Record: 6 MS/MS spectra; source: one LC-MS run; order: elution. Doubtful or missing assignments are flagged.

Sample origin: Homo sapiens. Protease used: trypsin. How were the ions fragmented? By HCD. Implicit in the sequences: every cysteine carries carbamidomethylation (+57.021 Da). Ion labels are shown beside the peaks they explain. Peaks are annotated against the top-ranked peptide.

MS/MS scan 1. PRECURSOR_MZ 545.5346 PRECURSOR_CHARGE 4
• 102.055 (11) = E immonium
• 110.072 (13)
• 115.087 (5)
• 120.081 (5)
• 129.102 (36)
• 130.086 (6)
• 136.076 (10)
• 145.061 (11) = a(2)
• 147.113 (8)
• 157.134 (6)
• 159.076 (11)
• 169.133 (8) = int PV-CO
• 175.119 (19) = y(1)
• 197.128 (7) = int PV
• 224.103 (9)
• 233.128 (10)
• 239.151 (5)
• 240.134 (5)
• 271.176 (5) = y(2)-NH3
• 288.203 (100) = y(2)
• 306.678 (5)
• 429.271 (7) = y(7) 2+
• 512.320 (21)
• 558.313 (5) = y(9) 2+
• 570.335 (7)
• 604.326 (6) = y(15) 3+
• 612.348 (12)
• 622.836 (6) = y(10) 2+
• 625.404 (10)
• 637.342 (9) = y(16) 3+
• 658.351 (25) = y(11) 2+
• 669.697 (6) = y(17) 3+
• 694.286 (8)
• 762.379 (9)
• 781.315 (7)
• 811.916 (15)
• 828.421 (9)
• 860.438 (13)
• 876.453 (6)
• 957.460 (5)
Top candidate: DGPVRPQNAEEEKRGLDLR (very strong)
Formula: C90H151N31O32; Explained intensity: 47%; Cleavages seen: 9 of 18

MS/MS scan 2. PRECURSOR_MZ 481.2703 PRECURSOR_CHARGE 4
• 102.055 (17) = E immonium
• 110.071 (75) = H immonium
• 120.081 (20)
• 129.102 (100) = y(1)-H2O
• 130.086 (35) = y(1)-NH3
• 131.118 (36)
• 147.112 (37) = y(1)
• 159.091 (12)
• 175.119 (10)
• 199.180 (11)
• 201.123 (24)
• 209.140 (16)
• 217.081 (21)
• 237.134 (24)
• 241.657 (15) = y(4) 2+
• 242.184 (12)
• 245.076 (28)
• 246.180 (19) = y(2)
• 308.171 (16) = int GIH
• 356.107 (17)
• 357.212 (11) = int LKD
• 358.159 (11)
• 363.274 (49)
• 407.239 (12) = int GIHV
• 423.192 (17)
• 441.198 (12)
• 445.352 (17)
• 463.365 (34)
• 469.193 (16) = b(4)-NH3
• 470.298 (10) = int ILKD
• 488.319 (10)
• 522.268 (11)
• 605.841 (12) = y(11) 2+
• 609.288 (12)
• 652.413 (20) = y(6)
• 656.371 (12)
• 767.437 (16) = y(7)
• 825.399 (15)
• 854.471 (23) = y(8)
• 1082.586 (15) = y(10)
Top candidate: LQ(deam)NEILKDLSDGIHVVK (weak); alternatively LQN(deam)EILKDLSDGIHVVK (weak)
The doubt is over which residue is modified.

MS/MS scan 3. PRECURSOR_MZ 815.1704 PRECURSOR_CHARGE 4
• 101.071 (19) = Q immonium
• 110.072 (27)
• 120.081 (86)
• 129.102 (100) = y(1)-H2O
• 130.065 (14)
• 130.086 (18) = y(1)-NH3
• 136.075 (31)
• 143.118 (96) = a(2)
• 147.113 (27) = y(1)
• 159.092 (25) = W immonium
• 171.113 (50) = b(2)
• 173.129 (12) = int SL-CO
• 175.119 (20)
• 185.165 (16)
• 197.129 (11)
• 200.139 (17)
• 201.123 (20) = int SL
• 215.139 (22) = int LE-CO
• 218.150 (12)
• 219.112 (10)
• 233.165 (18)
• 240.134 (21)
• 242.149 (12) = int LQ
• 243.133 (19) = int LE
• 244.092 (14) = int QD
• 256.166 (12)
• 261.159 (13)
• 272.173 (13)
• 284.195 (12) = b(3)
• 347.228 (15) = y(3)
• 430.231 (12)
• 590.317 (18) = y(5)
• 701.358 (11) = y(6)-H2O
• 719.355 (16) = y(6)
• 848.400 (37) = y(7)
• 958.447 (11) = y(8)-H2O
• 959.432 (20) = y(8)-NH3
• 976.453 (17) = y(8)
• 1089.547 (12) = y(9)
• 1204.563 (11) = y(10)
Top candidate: AVLEEKEKDLANTGKWLQDLQEENESLK (strong)
Formula: C141H229N37O51; Explained intensity: 65%; Cleavages seen: 10 of 27

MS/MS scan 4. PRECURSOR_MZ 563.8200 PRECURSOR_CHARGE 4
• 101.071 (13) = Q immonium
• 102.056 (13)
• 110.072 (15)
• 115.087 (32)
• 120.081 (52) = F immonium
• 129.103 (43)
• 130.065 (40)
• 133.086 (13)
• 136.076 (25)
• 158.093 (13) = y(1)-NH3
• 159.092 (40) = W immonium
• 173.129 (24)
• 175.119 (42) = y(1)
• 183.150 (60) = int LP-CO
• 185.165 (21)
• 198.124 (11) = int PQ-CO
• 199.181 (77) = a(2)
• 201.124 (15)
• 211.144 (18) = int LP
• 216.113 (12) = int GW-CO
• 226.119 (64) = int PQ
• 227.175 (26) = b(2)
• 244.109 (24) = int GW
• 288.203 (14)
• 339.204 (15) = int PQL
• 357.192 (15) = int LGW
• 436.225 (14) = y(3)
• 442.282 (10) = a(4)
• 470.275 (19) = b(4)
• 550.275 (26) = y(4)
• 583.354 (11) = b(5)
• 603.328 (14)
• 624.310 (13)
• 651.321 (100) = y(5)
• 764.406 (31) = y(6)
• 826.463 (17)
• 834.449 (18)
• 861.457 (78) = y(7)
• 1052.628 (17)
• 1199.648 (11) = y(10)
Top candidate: LLGWIQN(deam)KVPQLPITNFNR (weak); alternatively LLGWIQ(deam)NKVPQLPITNFNR (very weak); alternatively LLGWIQNKVPQ(deam)LPITNFNR (very weak); alternatively LLGWIQNKVPQLPITNFNR as its M+1 isotope (very weak)

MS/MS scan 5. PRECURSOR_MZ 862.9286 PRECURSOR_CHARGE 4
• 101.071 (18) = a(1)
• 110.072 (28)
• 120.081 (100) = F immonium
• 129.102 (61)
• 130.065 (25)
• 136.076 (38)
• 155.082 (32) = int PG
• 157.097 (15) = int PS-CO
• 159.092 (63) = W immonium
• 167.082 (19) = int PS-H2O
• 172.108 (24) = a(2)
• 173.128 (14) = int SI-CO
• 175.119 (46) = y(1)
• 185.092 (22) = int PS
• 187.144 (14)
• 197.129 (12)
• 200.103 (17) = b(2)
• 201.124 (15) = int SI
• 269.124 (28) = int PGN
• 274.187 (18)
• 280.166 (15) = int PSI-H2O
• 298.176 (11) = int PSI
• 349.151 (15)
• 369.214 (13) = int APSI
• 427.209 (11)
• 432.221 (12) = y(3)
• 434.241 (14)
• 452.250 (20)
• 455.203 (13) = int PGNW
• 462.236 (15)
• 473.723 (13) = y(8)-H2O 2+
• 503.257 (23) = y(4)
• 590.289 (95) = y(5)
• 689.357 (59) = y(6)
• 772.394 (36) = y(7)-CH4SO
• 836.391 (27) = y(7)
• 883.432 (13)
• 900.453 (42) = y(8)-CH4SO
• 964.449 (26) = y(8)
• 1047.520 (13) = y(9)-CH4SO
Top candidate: QAPSIATIGSTCDLNLKIPGNWFQM(ox)VSAQER (strong)
Formula: C149H238N42O48S2; Explained intensity: 74%; Cleavages seen: 8 of 30

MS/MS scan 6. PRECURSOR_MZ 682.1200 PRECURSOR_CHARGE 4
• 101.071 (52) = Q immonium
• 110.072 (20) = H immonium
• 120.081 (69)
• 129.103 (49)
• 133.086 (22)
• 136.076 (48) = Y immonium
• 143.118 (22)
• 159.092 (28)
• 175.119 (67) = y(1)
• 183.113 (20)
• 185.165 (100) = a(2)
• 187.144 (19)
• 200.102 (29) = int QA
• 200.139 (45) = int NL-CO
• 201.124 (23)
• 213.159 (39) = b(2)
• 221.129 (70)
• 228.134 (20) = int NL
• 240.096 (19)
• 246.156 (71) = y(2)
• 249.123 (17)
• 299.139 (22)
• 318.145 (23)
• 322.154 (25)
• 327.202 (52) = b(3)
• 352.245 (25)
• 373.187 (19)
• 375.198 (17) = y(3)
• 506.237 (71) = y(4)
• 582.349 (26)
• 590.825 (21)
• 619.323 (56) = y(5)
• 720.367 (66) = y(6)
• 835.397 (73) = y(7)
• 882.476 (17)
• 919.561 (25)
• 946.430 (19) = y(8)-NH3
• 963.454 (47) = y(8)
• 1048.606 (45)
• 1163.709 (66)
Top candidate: LVNLYGLLHGLQAAVAQQDTLMEAR as its M+1 isotope (strong)
Formula: C120H198N34O36S; Explained intensity: 57%; Cleavages seen: 10 of 24